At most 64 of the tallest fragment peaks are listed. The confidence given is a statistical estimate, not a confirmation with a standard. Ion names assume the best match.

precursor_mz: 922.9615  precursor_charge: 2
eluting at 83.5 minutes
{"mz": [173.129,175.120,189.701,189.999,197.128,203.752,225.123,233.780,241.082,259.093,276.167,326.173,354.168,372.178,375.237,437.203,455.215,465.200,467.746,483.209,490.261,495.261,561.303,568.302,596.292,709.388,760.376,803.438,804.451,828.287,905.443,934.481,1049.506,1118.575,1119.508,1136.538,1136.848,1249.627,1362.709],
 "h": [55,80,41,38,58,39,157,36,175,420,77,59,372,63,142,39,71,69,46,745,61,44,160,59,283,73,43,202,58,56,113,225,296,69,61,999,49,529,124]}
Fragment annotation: 1136.538 [y9], 483.209 [b4], 1249.627 [y10], 259.093 [internal EE], 354.168 [b3], 1049.506 [y8], 596.292 [b5], 934.481 [y7], 803.438 [y6], 241.082 [internal EE-H2O], 561.303 [y5], 225.123 [b2], 375.237 [y3], 1362.709 [y11], 175.120 [y1], 276.167 [y2], 709.388 [b6], 455.215 [a4], 465.200 [b4-H2O], 372.178 [internal LEE], 490.261 [y4], 1119.508 [y9-NH3], 568.302 [a5], 326.173 [a3], 197.128 [a2], 467.746 [y7++]
Assignment: (-17.03)-QLEELLSDMK(+114.04)ADVTR
Posterior probability: 99%
Modifications: cyclisation to pyroglutamate on the N-terminus and a diglycine remnant of ubiquitin on K10 | Bond coverage: 13 of 14 | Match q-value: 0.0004 | Measured neutral mass: 1843.908 Da

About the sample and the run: Organism of origin: Homo sapiens. Recorded for this sample: strain: HAP1; material: cells; dose: 5 µM; time: 4 hours; extract: diGly (ubiquitin remnant) peptide enrichment. The protease used was trypsin. MS instrument: Q Exactive Plus | fragmentation: HCD.